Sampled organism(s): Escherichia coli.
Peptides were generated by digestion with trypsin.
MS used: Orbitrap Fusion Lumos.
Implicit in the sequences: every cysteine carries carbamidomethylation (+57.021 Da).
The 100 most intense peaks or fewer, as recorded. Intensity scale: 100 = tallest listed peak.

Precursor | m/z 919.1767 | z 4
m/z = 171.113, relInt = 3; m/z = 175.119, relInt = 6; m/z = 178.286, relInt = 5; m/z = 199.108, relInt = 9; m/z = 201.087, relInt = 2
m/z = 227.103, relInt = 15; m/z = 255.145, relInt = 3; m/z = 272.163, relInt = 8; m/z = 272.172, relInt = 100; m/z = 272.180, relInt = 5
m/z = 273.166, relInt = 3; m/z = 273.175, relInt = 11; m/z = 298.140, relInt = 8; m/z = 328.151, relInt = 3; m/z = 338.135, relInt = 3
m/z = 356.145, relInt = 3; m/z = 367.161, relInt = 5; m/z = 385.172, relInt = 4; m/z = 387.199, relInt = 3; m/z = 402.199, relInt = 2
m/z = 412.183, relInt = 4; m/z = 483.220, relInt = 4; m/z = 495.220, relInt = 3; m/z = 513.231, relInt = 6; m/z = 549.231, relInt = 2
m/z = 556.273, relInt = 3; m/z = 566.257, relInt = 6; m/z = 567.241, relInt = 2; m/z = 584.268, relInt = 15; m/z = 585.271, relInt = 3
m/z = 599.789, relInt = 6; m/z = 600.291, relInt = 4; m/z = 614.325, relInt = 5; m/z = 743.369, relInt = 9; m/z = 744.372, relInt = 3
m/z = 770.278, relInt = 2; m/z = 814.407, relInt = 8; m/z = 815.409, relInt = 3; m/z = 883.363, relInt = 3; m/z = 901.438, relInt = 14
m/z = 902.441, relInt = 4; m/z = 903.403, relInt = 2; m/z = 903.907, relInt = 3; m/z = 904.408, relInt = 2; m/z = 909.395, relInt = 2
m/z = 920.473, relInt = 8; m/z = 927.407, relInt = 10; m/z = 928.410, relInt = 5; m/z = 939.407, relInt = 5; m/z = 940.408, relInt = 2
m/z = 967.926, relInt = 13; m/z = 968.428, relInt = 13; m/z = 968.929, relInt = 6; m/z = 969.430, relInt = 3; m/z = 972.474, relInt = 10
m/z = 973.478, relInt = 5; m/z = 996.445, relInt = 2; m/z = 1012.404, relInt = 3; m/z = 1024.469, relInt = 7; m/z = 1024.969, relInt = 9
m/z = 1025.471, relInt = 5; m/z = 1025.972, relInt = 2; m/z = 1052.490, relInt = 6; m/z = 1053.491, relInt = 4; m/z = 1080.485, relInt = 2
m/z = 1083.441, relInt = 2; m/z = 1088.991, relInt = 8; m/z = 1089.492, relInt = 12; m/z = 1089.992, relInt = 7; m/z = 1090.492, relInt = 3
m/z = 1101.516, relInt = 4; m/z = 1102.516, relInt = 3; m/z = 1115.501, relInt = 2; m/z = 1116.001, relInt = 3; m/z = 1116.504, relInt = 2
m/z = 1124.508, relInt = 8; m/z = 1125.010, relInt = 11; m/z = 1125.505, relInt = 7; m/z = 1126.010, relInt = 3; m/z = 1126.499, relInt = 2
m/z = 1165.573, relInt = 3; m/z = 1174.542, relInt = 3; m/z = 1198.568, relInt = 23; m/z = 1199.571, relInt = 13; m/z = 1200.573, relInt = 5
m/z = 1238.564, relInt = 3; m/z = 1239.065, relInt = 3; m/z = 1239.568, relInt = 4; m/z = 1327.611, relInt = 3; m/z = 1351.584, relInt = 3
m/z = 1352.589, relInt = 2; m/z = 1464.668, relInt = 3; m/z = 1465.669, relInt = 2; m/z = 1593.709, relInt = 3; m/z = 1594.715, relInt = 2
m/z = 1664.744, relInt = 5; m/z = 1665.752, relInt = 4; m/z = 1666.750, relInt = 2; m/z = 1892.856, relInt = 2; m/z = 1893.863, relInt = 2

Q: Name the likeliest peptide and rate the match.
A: TPEGQAPEEIIMDQHEEIEAVEPEASAEQVDPR 98%

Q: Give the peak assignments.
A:
- 175.12: y1
- 272.17: y2
- 387.20: y3
- 614.33: y5
- 743.37: y6
- 814.41: y7
- 901.44: y8
- 972.47: y9
- 1101.52: y10
- 1198.57: y11
- 599.79: y11 2+
- 1327.61: y12
- 199.11: b2
- 328.15: b3
- 385.17: b4
- 513.23: b5
- 584.27: b6
- 939.41: b9
- 1052.49: b10
- 1165.57: b11
- 903.40: b16 2+
- 967.93: b17 2+
- 1024.47: b18 2+
- 1088.99: b19 2+
- 1124.51: b20 2+
- 1238.56: b22 2+
- 255.15: y2-NH3
- 367.16: b4-H2O
- 495.22: b5-H2O
- 566.26: b6-H2O
- 567.24: b6-NH3
- 1080.49: b19-NH3 2+
- 1115.50: b20-H2O 2+
- 1116.00: b20-NH3 2+
- 171.11: a2
- 556.27: a6
- 201.09: EA internal
- 227.10: PE internal
- 298.14: APE internal
- 338.14: PEE-H2O internal
- 356.15: PEE internal
- 412.18: PEGQ internal
- 483.22: PEGQA internal
- 273.18: y2 isotope
- 585.27: b6 isotope
- 600.29: y11 2+ isotope
- 744.37: y6 isotope
- 815.41: y7 isotope
- 902.44: y8 isotope
- 903.91: b16 2+ isotope
- 904.41: b16 2+ 2nd isotope
- 940.41: b9 isotope
- 968.43: b17 2+ isotope
- 968.93: b17 2+ 2nd isotope
- 969.43: b17 2+ 3rd isotope
- 973.48: y9 isotope
- 1024.97: b18 2+ isotope
- 1025.47: b18 2+ 2nd isotope
- 1025.97: b18 2+ 3rd isotope
- 1053.49: b10 isotope
- 1089.49: b19 2+ isotope
- 1089.99: b19 2+ 2nd isotope
- 1090.49: b19 2+ 3rd isotope
- 1102.52: y10 isotope
- 1116.50: b20-NH3 2+ isotope
- 1125.01: b20 2+ isotope
- 1125.51: b20 2+ 2nd isotope
- 1126.01: b20 2+ 3rd isotope
- 1199.57: y11 isotope
- 1200.57: y11 2nd isotope
- 1239.07: b22 2+ isotope
- 1239.57: b22 2+ 2nd isotope

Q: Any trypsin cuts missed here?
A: Missed sites: 0.

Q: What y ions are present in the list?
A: y1, y2, y3, y5, y6, y7, y8, y9, y10, y11 and y12.

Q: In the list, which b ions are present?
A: b2, b3, b4, b5, b6, b9, b10, b11, b16, b17, b18, b19, b20 and b22.